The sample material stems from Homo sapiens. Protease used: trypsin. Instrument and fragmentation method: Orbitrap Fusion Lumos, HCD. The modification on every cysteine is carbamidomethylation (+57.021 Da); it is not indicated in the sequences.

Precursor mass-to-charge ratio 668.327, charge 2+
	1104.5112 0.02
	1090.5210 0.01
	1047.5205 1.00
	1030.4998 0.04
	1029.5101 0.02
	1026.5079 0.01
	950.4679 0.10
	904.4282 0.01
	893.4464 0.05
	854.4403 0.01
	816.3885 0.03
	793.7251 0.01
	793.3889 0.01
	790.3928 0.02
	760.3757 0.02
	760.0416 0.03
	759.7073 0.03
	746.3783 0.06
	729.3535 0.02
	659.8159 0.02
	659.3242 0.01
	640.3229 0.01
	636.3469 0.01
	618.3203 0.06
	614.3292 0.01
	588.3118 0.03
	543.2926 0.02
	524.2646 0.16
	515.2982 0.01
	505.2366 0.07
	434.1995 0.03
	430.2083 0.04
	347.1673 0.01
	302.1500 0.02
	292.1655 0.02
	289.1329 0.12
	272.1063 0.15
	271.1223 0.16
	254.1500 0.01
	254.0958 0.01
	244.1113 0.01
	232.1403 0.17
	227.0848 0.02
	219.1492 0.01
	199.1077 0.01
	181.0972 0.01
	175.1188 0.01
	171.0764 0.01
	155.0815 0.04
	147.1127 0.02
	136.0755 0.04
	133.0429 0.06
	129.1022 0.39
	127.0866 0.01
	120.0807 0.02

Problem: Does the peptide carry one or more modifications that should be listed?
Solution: No modification to report.

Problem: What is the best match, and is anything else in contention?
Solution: {"CKPGFQLASDGR": "99%"}

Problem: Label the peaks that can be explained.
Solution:
  120.0807 imm. F
  127.0866 internal PG-CO
  133.0429 a(1)
  155.0815 internal PG
  175.1188 y(1)
  232.1403 y(2)
  271.1223 b(2)-H2O
  272.1063 b(2)-NH3
  289.1329 b(2)
  302.1500 internal PGF
  347.1673 y(3)
  430.2083 internal PGFQ
  434.1995 y(4)
  505.2366 y(5)
  524.2646 y(10)++
  543.2926 internal PGFQL
  588.3118 y(11)++
  614.3292 internal PGFQLA
  618.3203 y(6)
  659.3242 p-H2O++
  659.8159 p-NH3++
  729.3535 y(7)-NH3
  746.3783 y(7)
  893.4464 y(8)
  950.4679 y(9)
  1029.5101 y(10)-H2O
  1030.4998 y(10)-NH3
  1047.5205 y(10)
  1104.5112 b(10)

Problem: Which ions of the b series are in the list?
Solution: b2 and b10.

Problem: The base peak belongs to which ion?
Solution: Assignment for m/z 1047.5205: y(10), i.e. the last 10 residues (PGFQLASDGR), charge 1+.

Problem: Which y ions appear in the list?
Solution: y1, y2, y3, y4, y5, y6, y7, y8, y9, y10 and y11.